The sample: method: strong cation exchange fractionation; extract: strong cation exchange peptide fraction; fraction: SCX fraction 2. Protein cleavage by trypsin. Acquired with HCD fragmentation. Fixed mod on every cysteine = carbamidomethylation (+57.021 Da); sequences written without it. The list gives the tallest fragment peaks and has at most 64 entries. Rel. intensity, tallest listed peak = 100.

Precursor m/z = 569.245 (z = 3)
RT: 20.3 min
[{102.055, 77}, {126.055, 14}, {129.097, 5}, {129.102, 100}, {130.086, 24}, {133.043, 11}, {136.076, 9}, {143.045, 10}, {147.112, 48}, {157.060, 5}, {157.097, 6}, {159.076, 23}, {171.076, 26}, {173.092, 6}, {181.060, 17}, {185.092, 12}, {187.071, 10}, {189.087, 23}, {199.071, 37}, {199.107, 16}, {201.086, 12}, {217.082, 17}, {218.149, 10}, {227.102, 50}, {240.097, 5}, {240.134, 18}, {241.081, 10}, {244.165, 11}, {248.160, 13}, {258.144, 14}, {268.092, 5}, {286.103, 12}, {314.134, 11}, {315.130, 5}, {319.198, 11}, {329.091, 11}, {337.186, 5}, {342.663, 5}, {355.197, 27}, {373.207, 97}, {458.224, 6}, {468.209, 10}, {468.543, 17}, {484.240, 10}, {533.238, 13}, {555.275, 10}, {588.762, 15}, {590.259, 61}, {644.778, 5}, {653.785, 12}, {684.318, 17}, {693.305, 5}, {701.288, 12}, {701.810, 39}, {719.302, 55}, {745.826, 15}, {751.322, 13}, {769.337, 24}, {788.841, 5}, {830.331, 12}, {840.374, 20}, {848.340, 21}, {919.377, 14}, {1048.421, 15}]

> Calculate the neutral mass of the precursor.
The expression (m/z − 1.00728) × 3 evaluates to 1704.713 Da.

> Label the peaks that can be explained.
147.112: y1, 373.207: y3, 533.238: y4, 590.259: y5, 719.302: y6, 848.340: y7, 919.377: y8, 1048.421: y9, 588.762: y10 2+, 701.810: y12 2+, 468.209: y12 3+, 788.841: y14 2+, 217.082: b2, 129.102: y1-H2O, 130.086: y1-NH3, 258.144: y2-H2O, 355.197: y3-H2O, 701.288: y6-H2O, 830.331: y7-H2O, 199.071: b2-H2O, 286.103: b3-H2O, 769.337: b7-H2O, 840.374: b8-H2O, 102.055: a1, 189.087: a2, 157.097: internal SP-CO, 159.076: internal EG-CO, 173.092: internal EA-CO, 185.092: internal SP, 187.071: internal EG, 199.107: internal PE-CO, 201.086: internal EA, 227.102: internal PE, 314.134: internal SPE, 458.224: internal EKEA, 484.240: internal PEKE, 555.275: internal PEKEA, 684.318: internal PEKEAE, 133.043: C(cam) immonium, 468.543: y12 3+ 13C

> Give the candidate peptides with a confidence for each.
#1 ESSPEKEAEEGCPEK - 99%